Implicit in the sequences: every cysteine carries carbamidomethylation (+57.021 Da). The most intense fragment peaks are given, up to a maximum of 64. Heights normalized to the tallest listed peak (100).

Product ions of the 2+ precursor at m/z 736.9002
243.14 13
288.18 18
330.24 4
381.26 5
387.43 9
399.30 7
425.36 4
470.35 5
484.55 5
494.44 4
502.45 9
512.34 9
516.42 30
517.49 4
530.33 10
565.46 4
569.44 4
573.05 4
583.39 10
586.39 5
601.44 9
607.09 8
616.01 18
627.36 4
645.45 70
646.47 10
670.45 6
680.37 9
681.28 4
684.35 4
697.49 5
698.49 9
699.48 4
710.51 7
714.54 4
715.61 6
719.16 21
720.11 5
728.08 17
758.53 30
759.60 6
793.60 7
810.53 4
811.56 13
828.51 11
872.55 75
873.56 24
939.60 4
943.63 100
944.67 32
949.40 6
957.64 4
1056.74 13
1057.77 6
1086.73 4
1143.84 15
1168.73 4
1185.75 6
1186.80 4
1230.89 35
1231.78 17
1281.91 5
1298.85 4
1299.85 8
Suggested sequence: LESSLANIEEVLR
How sure: 99%
Modifications: none
Precursor error: -1.6 ppm
Backbone bonds with an ion: 12 of 12
Observed mass: 1471.786 Da
Fragment assignments:
b2 243.14
y2 288.18
b3 330.24
y3 387.43
b4-H2O 399.30
a5 502.45
b5-H2O 512.34
y4 516.42
y4 13C 517.49
b5 530.33
b6-H2O 583.39
b6 601.44
y11-H2O++ 607.09
y11++ 616.01
y5-H2O 627.36
y5 645.45
y5 13C 646.47
y12++ 680.37
b7-H2O 697.49
b7-NH3 698.49
b7-NH3 13C 699.48
prec-H2O++ 728.08
y6 758.53
y6 13C 759.60
b8-H2O 810.53
b8-NH3 811.56
b8 828.51
y7 872.55
y7 13C 873.56
b9-H2O 939.60
y8 943.63
y8 13C 944.67
b9 957.64
y9 1056.74
y9 13C 1057.77
b10 1086.73
y10 1143.84
b11-NH3 1168.73
b11 1185.75
b11 13C 1186.80
y11 1230.89
y11 13C 1231.78
b12 1298.85

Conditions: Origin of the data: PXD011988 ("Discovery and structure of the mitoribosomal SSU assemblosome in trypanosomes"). organism=Trypanosoma brucei brucei TREU927. Enzyme used for proteolysis: trypsin. Analysis was carried out on LTQ Orbitrap Elite. Expect fragment mass errors of up to 0.5 m/z.